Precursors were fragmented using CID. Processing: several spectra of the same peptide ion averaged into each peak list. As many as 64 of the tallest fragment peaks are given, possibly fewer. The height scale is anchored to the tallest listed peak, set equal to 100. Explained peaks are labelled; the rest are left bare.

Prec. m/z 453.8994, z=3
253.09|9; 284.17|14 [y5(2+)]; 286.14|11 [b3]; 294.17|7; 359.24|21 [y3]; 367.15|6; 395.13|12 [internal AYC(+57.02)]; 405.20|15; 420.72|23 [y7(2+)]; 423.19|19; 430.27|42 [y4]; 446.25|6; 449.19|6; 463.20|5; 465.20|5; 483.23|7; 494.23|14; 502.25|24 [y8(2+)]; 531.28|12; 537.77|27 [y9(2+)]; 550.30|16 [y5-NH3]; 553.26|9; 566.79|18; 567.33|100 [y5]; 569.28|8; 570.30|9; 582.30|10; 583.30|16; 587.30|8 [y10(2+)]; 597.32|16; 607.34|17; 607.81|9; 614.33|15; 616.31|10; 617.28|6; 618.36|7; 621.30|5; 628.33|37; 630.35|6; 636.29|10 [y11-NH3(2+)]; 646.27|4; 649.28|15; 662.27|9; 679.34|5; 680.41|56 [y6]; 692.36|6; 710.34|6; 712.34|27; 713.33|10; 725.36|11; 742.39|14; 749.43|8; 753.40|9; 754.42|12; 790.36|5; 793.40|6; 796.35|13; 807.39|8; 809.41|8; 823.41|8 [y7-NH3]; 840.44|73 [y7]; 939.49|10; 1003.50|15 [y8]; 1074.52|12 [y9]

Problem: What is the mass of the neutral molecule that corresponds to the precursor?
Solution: Take the m/z, subtract 1.00728, multiply what remains by 3, and you get 1358.676 Da.

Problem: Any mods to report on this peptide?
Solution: Yes, list carbamidomethylation on C6.

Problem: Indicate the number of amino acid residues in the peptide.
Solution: Peptide length = 12 residues.

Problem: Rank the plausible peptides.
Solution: ADVAYC(+57.02)IHALAR, secure

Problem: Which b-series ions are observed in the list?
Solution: b3.

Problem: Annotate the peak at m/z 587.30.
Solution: Assignment for m/z 587.30: y10(2+), i.e. the last 10 residues (VAYCIHALAR), charge 2+.